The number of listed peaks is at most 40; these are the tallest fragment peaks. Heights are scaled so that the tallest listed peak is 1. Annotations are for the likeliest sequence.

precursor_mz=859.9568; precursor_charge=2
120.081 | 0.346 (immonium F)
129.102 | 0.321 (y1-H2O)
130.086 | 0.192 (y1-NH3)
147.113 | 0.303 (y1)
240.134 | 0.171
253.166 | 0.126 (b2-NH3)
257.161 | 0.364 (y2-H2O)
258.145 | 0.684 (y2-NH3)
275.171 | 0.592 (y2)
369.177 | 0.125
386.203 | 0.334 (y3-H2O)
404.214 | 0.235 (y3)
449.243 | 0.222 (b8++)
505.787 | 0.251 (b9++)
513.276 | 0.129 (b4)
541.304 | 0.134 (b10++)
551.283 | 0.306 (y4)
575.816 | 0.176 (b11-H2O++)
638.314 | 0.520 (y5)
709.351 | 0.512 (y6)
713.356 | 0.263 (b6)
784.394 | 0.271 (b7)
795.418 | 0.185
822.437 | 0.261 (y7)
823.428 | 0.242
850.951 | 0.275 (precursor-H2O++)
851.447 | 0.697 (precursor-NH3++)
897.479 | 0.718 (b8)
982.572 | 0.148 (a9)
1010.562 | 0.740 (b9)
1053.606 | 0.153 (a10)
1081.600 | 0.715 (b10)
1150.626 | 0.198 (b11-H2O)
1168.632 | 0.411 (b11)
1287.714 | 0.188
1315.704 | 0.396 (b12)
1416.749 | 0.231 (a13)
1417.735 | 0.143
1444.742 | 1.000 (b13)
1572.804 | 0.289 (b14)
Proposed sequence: LRNEAEALLASFEQK (0.99)
PTMs: none
Theoretical neutral mass: 1717.8999 Da
Precursor error: -0.5 ppm
Intensity explained: 92%
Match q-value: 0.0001
Source protein: ATP synthase subunit b (atpF, A0ABX6EFT6)
Location: 50-64
Observed mass: 1717.899 Da
Order taken from the database: L1-E4, A5-E6

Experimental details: Origin (species): Methylocystis hydrogenophila. Proteolysis was carried out with trypsin. The data come from Q Exactive.